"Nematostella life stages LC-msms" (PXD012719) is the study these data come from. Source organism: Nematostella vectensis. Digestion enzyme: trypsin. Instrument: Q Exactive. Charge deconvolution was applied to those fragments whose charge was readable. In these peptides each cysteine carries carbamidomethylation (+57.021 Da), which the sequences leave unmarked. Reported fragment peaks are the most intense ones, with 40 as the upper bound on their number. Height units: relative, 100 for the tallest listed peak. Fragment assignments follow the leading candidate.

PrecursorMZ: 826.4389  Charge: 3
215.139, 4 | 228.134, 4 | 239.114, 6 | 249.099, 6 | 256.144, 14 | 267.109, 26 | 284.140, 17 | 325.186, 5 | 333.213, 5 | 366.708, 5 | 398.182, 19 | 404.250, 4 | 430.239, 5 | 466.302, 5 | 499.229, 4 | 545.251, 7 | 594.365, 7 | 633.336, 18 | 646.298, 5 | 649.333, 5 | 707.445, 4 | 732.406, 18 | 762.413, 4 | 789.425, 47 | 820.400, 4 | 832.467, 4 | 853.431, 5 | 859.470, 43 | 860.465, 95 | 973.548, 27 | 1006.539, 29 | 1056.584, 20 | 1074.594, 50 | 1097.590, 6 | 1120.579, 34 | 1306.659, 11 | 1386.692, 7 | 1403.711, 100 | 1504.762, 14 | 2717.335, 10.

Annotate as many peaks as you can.
y3 +SVK = 333.21, y4 +A = 404.25, y6 +NM = 649.33, y7 +L = 762.41, y8 +P = 859.47, y8++ = 430.24, y9 +F = 1006.54, y10 +N = 1120.58, y11 +W = 1306.66, y12 +P = 1403.71, y13 +T = 1504.76, b2 +HE = 267.11, b6 = 633.34, b7 +V = 732.41, b7++ = 366.71, b8 +G = 789.43, b9 +A = 860.47, b10 +I = 973.55, b11 +T = 1074.59, y12-NH3 = 1386.69, y21-NH3++ = 1097.59, b2-H2O = 249.10, b11-H2O = 1056.58, a2 = 239.11, a9 = 832.47, int(IT) = 215.14, int(LN) = 228.13, int(PW-CO) = 256.14, int(PW) = 284.14, int(PLN) = 325.19, int(PWN) = 398.18, int(PVGLV) = 466.30, int(TPWN) = 499.23, int(PWNF) = 545.25

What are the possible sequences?
HEPVGLVGAITPWNFPLNMASVK
Assignment confidence: confident
Could also be: none

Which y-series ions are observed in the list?
y3, y4, y6, y7, y8, y9, y10, y11, y12 and y13.

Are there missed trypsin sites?
Missed sites: 0.

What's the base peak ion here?
The signal at m/z 1403.711 corresponds to y12, namely the last 12 residues (PWNFPLNMASVK), charge 1+.